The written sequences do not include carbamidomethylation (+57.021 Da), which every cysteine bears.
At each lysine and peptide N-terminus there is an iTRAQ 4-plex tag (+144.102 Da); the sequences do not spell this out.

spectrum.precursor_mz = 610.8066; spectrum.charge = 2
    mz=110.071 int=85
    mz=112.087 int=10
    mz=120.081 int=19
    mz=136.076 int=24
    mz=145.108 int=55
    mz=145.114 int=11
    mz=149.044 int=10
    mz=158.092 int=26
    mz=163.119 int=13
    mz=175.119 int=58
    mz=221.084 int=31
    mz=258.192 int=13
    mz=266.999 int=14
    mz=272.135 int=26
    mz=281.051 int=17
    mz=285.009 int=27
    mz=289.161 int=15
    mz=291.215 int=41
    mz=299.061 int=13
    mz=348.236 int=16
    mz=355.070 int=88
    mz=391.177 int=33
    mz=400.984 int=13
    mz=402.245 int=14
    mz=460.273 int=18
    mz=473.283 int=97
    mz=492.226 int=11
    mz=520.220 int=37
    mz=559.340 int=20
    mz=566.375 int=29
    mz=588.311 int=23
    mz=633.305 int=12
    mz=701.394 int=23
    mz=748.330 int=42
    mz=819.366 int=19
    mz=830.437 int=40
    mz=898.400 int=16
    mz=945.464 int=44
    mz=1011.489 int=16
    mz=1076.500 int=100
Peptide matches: {"MDEIDAIGGR": "very high"}
Modifications: only the fixed ones
Molecular formula: C47[13C]3H85N14[15N]O18S
Intensity explained: 48%
Bond coverage: 8 of 9
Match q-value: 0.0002
Protein match: 26S proteasome regulatory subunit 10B (Psmc6, P62334)
Residues: 232-241
Species: Mus musculus
Peptide ends: one end was not made by the enzyme
Residues whose order the peaks leave open: none
Ion assignments:
| m/z | ion |
|---|---|
| 175.119 | y1 |
| 289.161 | y3 |
| 402.245 | y4 |
| 473.283 | y5 |
| 588.311 | y6 |
| 701.394 | y7 |
| 830.437 | y8 |
| 945.464 | y9 |
| 391.177 | b2 |
| 520.220 | b3 |
| 633.305 | b4 |
| 748.330 | b5 |
| 819.366 | b6 |
| 158.092 | y1-NH3 |
| 272.135 | y3-NH3 |
| 492.226 | a3 |
| 112.087 | Imm-R-NH3 |
| 145.108 | tag ion |

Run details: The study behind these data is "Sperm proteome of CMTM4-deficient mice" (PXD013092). Sample organism: Mus musculus. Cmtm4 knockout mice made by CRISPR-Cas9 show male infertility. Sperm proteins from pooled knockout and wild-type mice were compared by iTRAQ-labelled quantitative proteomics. Conditions of this sample: material: sperm; itraq mix: Cmtm4 knockout and wild type. The protease used was trypsin. The instrument in this experiment was Q Exactive.